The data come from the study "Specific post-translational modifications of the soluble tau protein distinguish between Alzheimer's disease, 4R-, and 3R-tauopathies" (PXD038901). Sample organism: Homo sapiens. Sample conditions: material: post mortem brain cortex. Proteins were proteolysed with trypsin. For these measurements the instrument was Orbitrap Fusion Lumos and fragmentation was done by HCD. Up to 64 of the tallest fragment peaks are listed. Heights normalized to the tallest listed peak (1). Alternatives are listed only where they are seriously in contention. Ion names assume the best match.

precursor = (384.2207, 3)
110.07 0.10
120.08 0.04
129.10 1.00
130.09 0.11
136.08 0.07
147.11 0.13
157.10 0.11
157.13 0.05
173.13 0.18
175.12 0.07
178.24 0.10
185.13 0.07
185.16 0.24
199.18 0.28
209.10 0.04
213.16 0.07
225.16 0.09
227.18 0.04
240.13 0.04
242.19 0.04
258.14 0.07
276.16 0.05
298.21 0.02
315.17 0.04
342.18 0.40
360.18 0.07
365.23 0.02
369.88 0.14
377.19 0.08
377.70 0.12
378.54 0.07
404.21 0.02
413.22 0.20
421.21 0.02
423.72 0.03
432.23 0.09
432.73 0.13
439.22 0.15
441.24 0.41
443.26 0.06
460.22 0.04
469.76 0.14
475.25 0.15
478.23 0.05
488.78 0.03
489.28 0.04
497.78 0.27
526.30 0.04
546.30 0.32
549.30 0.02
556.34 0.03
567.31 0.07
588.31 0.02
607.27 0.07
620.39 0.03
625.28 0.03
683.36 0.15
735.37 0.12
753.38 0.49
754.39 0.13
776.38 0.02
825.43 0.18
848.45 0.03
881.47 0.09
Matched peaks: 147.11 y1 | 276.16 y2 | 439.22 y3 | 567.31 y4 | 753.38 y6 | 377.19 y6^2 | 881.47 y7 | 441.24 y7^2 | 497.78 y8^2 | 157.10 b1 | 130.09 y1-NH3 | 258.14 y2-H2O | 421.21 y3-H2O | 549.30 y4-H2O | 735.37 y6-H2O | 432.23 y7-H2O^2 | 432.73 y7-NH3^2 | 488.78 y8-H2O^2 | 129.10 a1 | 242.19 a2 | 378.54 parent-NH3^3 | 315.17 int. KGE | 443.26 int. KGEK | 478.23 int. GEKY | 136.08 immonium Y
Call: [+43.0058]-LIKGEKYEK, 85%; or anything else, 15%
Intensity explained: 49% | Species: Homo sapiens | Measured neutral mass: 1149.640 Da